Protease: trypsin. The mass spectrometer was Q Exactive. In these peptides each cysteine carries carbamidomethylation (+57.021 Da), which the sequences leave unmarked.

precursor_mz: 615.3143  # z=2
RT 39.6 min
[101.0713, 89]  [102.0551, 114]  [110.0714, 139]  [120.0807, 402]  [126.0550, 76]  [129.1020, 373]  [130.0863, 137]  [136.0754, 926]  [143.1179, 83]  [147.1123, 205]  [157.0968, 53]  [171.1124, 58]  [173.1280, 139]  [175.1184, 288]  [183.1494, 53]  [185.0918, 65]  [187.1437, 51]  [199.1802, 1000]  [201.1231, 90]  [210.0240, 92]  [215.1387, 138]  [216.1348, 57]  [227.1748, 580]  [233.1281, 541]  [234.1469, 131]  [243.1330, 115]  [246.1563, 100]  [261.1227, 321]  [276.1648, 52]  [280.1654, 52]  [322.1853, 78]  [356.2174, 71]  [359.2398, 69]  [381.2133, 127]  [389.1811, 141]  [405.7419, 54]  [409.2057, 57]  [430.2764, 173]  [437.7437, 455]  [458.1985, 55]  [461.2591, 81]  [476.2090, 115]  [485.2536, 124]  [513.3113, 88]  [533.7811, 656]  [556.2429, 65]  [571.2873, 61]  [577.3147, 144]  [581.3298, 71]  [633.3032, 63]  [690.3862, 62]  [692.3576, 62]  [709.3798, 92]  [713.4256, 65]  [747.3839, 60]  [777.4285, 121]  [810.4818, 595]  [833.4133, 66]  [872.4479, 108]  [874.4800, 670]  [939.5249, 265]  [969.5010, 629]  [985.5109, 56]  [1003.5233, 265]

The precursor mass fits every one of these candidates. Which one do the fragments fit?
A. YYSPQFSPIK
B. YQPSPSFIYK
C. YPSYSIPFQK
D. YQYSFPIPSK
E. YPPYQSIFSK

E; YPPYQSIFSK.

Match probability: 99%
Annotation:
y1: 147.1123
y2: 234.1469
y3: 381.2133
y5: 581.3298
y6: 709.3798
y7: 872.4479
y8: 969.5010
y8^2: 485.2536
y9^2: 533.7811
b2: 261.1227
y1-18: 129.1020
y1-17: 130.0863
y2-18: 216.1348
y6-17: 692.3576
a2: 233.1281
internal PYQ: 389.1811
internal PYQS: 476.2090
immonium Q: 101.0713
immonium F: 120.0807
immonium Y: 136.0754